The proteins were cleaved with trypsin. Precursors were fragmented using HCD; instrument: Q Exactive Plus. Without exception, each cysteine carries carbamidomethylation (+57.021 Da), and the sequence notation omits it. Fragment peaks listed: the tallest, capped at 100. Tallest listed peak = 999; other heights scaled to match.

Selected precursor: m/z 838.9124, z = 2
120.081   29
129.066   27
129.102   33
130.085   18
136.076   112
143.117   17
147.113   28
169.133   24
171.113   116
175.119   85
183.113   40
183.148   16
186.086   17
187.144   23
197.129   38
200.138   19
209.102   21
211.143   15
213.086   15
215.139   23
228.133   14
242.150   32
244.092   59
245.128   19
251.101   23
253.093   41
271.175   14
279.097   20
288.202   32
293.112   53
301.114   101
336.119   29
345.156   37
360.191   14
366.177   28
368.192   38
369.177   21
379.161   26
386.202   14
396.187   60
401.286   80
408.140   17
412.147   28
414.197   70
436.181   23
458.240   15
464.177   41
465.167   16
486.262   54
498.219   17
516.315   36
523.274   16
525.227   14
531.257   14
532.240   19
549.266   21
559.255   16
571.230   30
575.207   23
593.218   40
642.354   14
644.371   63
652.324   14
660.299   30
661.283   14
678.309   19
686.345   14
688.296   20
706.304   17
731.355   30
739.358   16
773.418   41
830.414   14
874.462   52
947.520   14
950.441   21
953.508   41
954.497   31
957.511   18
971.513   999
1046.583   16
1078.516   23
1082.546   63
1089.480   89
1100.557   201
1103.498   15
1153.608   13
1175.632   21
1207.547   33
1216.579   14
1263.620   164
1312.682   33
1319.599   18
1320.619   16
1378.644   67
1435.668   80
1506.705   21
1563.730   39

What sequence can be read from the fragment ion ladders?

Precursor neutral mass is 1675.810 Da (m/z 838.9124, charge state 2+).

We read the y series from the C-terminus, starting from water plus a proton (19.018):
y1 175.119: +156.101 = R
y2 288.202: +113.083 = L/I
y3 401.286: +113.084 = L/I
y4 516.315: +115.029 = D
y5 644.371: +128.056 = Q
y6 773.418: +129.047 = E
y7 874.462: +101.044 = T
y8 971.513: +97.051 = P
y9 1100.557: +129.044 = a gap consistent with E
y10 1263.620: +163.063 = Y
y11 1378.644: +115.024 = D
y12 1435.668: +57.024 = G
y13 1506.705: +71.037 = A
y14 1563.730: +57.025 = G
How far from the last y ion to MH+? 113.09 = L/I

In the b series, reading runs from the N-terminus and begins at a proton (1.007):
b2 171.113: +170.106 = a gap that may be A + V, or G + L/I (this step gives no order)
b3 242.150: +71.037 = A
b5 414.197: +172.047 = a gap that may be D + G (this step gives no order)
b7 706.304: +292.107 = a gap that may be E + Y (this step gives no order)

Reading, N- to C-terminus: LGAGDY[129.044]PTEQDLLR (unresolved stretches are given as masses). Mass does not tell L from I, so L stands for either.

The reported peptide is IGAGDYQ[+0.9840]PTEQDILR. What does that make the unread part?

The gap of 129.044 is Q[+0.9840], calculated 129.043.
Peptide mass: 1675.805 Da (calculated).

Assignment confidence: confident
Marked peaks: 129.066 internal GA; 136.076 imm Y; 143.117 a2; 171.113 b2; 175.119 y1; 186.086 internal GAG; 242.150 b3; 244.092 internal QD; 251.101 internal DY-CO; 271.175 y2-NH3; 279.097 internal DY; 288.202 y2; 293.112 internal YQ[+0.9840]; 301.114 internal GAGD; 336.119 internal GDY; 386.202 a5; 396.187 b5-H2O; 401.286 y3; 408.140 internal DYQ[+0.9840]; 414.197 b5; 486.262 y8++; 516.315 y4; 559.255 b6-H2O; 644.371 y5; 678.309 a7; 688.296 b7-H2O; 706.304 b7; 773.418 y6; 874.462 y7; 953.508 y8-H2O; 954.497 y8-NH3; 971.513 y8; 1082.546 y9-H2O; 1100.557 y9; 1263.620 y10; 1378.644 y11; 1435.668 y12; 1506.705 y13; 1563.730 y14